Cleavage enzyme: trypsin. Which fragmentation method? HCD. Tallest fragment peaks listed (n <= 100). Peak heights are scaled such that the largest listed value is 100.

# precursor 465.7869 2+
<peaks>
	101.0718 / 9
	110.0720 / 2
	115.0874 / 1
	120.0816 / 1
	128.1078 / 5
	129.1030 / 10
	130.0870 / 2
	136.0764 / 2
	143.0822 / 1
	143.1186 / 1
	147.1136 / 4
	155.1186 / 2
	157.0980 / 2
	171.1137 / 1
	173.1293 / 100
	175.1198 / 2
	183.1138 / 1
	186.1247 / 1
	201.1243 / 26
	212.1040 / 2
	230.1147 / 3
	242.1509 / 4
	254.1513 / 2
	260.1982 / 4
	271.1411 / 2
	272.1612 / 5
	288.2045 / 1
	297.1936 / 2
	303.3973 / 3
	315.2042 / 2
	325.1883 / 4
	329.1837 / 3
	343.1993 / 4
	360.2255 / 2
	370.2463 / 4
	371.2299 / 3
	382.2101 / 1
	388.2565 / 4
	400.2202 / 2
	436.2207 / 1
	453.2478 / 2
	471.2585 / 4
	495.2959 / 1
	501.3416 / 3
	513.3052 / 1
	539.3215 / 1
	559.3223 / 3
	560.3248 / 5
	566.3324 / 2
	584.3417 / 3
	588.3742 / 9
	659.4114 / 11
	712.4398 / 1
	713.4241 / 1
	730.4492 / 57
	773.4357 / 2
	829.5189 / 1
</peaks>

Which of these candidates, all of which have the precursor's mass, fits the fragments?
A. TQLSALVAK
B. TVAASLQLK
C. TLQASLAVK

B - TVAASLQLK.

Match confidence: 0.99
Annotation: 173.1293 a2; 730.4492 y7; 201.1243 b2; 659.4114 y6; 129.1030 y1-H2O; 588.3742 y5; 101.0718 imm. Q; 272.1612 b3; 325.1883 b4-H2O; 242.1509 int. LQ; 388.2565 y3; 343.1993 b4; 147.1136 y1; 260.1982 y2; 370.2463 y3-H2O; 329.1837 int. SLQ; 230.1147 int. AAS; 371.2299 y3-NH3; 501.3416 y4; 400.2202 int. ASLQ; 212.1040 int. AAS-H2O; 315.2042 a4; 254.1513 b3-H2O; 130.0870 y1-NH3; 713.4241 y7-NH3; 115.0874 int. AA-CO; 143.0822 int. AA; 143.1186 int. VA-CO; 712.4398 y7-H2O; 171.1137 int. VA; 183.1138 b2-H2O; 829.5189 y8